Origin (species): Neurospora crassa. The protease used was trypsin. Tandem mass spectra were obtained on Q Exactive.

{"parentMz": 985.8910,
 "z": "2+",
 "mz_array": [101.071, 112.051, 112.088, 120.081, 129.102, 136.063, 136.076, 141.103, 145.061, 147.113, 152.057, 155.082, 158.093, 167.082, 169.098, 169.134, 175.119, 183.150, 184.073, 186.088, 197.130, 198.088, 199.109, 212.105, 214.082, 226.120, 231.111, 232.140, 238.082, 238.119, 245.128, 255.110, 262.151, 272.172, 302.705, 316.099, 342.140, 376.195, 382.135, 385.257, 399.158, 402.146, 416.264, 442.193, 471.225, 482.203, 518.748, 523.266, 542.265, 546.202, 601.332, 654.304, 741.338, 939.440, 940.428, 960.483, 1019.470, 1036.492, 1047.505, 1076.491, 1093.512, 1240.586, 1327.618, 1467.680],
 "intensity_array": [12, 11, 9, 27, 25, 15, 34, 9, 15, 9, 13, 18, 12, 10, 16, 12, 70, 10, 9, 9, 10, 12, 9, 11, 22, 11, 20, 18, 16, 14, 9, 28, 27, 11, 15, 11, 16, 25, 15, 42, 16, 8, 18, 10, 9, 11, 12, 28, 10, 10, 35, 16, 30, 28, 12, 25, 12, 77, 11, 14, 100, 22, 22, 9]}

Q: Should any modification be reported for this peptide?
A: Yes - phosphorylation on S3 and oxidation on M6.

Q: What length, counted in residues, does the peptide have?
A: 18 residues in total.

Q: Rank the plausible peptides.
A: SGS[+79.9663]QGM[+15.9949]SFGPPTSMFNSR (prob. 0.90); S[+79.9663]GSQGM[+15.9949]SFGPPTSMFNSR (prob. 0.05)
Localization is not certain.

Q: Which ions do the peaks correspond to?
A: 175.12 is y(1), 262.15 is y(2), 376.20 is y(3), 523.27 is y(4), 654.30 is y(5), 741.34 is y(6), 939.44 is y(8), 1036.49 is y(9), 518.75 is y(9)(2+), 1093.51 is y(10), 1240.59 is y(11), 1327.62 is y(12), 145.06 is b(2), 158.09 is y(1)-NH3, 245.13 is y(2)-NH3, 1019.47 is y(9)-NH3, 1076.49 is y(10)-NH3, 1467.68 is y(14)-CH4SO, 214.08 is b(3)-H3PO4, 342.14 is b(4)-H3PO4, 399.16 is b(5)-H3PO4, 546.20 is b(6)-H3PO4, 155.08 is int GP, 186.09 is int QG, 199.11 is int PT, 101.07 is imm. Q, 112.09 is imm. R-NH3, 120.08 is imm. F